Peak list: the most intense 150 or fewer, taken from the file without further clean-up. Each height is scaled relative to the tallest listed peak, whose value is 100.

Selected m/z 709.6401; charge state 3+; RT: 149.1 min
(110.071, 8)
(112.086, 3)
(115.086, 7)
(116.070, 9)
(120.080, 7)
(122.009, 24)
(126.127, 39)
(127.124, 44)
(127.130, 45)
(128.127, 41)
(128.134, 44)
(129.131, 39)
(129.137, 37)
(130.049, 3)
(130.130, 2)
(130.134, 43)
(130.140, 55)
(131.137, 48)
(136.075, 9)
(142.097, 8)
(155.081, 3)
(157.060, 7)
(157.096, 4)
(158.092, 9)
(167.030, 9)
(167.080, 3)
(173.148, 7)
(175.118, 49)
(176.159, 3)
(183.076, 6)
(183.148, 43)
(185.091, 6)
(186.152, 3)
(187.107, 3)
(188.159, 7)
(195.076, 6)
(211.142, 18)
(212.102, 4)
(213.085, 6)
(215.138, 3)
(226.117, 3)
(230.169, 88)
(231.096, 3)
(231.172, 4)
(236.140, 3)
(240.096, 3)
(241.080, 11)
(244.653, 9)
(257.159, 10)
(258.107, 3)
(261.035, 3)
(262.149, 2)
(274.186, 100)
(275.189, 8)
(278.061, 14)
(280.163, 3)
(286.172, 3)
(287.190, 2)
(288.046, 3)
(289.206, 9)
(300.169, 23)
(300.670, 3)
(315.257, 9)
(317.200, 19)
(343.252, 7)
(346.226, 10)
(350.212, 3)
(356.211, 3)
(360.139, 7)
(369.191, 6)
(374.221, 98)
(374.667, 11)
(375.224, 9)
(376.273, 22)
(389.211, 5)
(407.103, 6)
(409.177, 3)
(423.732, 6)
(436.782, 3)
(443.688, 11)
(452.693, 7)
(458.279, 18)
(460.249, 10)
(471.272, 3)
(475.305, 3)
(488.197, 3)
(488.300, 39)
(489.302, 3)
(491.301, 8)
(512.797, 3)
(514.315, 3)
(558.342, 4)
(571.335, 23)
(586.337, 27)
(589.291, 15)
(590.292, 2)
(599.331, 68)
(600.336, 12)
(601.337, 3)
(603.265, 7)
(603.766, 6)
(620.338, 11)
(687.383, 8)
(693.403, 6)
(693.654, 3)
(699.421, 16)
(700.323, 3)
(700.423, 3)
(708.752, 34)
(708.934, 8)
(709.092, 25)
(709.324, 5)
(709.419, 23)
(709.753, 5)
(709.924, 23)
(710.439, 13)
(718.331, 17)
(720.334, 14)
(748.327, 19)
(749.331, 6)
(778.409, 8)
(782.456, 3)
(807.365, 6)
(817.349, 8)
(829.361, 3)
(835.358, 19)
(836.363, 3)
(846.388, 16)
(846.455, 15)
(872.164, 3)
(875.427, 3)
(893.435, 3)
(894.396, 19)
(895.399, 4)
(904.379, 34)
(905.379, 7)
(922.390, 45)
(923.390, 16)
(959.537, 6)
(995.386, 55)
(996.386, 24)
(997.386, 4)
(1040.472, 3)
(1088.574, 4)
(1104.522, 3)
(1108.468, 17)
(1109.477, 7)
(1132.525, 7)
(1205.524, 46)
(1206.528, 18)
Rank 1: [TMT6plex]-SGPQC[Methylthio]SSPIC[Methylthio]QEEADVR
Assignment confidence: 99%
Modifications: a TMT 6/10/11-plex tag on the N-terminus, methylthio (MMTS) blocking on C5 and methylthio (MMTS) blocking on C10; Theoretical neutral mass: 2125.9104 Da; Cleavages seen: 16 of 16; Species: Rattus norvegicus; Order taken from the database: none
Ions assigned: 112.086 = immonium R-NH3 | 126.127 = reporter ion | 127.124 = reporter ion | 127.130 = reporter ion | 128.127 = reporter ion | 128.134 = reporter ion | 129.131 = reporter ion | 129.137 = reporter ion | 130.130 = reporter ion | 130.134 = reporter ion | 130.140 = reporter ion | 131.137 = reporter ion | 155.081 = int GP | 157.096 = int SP-CO | 158.092 = y1-NH3 | 167.080 = int SP-H2O | 175.118 = y1 | 183.148 = int PI-CO | 185.091 = int SP | 211.142 = int PI | 226.117 = int PQ | 230.169 = tag ion | 231.172 = tag ion iso1 | 240.096 = int QE-H2O | 257.159 = y2-NH3 | 258.107 = int QE | 274.186 = y2 | 275.189 = y2 iso1 | 278.061 = int QC[Methylthio] | 289.206 = a1 | 317.200 = b1 | 346.226 = a2 | 356.211 = b2-H2O | 360.139 = int PIC[Methylthio] | 374.221 = b2 | 375.224 = b2 iso1 | 389.211 = y3 | 407.103 = int C[Methylthio]QE | 460.249 = y4 | 471.272 = b3 | 488.197 = int PIC[Methylthio]Q | 571.335 = a4 | 589.291 = y5 | 590.292 = y5 iso1 | 599.331 = b4 | 600.336 = b4 iso1 | 601.337 = b4 iso2 | 603.265 = y10(2+) | 603.766 = y10(2+) iso1 | 700.323 = y6-H2O | 718.331 = y6 | 720.334 = a5 | 748.327 = b5 | 749.331 = b5 iso1 | 807.365 = a6 | 817.349 = b6-H2O | 829.361 = y7-NH3 | 835.358 = b6 | 836.363 = b6 iso1 | 846.388 = y7 | 894.396 = a7 | 895.399 = a7 iso1 | 904.379 = b7-H2O | 905.379 = b7-H2O iso1 | 922.390 = b7 | 923.390 = b7 iso1 | 995.386 = y8 | 996.386 = y8 iso1 | 997.386 = y8 iso2 | 1108.468 = y9 | 1109.477 = y9 iso1 | 1132.525 = b9 | 1205.524 = y10 | 1206.528 = y10 iso1

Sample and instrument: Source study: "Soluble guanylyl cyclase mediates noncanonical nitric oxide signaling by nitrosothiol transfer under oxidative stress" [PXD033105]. Species in the dataset: Mus musculus and Rattus norvegicus. Protease: trypsin. Instrument: Q Exactive HF.